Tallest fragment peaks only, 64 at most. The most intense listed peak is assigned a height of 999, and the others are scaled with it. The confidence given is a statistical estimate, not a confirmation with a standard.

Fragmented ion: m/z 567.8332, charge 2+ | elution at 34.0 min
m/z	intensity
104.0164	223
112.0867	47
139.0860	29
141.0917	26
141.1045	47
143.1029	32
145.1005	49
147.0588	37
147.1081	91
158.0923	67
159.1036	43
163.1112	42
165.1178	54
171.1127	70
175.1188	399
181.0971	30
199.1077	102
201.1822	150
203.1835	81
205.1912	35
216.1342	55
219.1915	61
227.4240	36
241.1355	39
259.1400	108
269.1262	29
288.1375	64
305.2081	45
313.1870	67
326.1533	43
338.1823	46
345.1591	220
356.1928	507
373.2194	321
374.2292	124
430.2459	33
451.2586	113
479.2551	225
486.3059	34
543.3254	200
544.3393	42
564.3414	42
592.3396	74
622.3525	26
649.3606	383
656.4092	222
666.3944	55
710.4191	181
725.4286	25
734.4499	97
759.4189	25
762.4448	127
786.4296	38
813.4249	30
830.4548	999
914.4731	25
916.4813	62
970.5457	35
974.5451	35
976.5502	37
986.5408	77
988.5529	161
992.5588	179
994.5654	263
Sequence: (+304.21)-C(+71.04)LGIPTR (high, 90%)
Elemental formula: C42[13C]7H87N14[15N]O13S; Calculated monoisotopic mass: 1133.6534 Da; Matched intensity: 41%; Cleavages seen: 5 of 6; Precursor neutral mass: 1133.652 Da; Order taken from the database: P5-T6
Labelled peaks:
m/z 175.1188: y1
m/z 373.2194: y3
m/z 486.3059: y4
m/z 543.3254: y5
m/z 656.4092: y6
m/z 479.2551: b1
m/z 592.3396: b2
m/z 649.3606: b3
m/z 762.4448: b4
m/z 158.0923: y1-NH3
m/z 259.1400: y2-NH3
m/z 356.1928: y3-NH3
m/z 451.2586: a1
m/z 564.3414: a2
m/z 734.4499: a4
m/z 112.0867: imm. R-NH3

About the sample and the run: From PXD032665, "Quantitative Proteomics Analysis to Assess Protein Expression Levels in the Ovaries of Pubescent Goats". The specimen is from Capra hircus. The sample: strain: Anhui white goat; material: ovary; itraq mix: prepubertal and pubertal ovaries. enzyme=trypsin. The spectra were recorded on Q Exactive HF.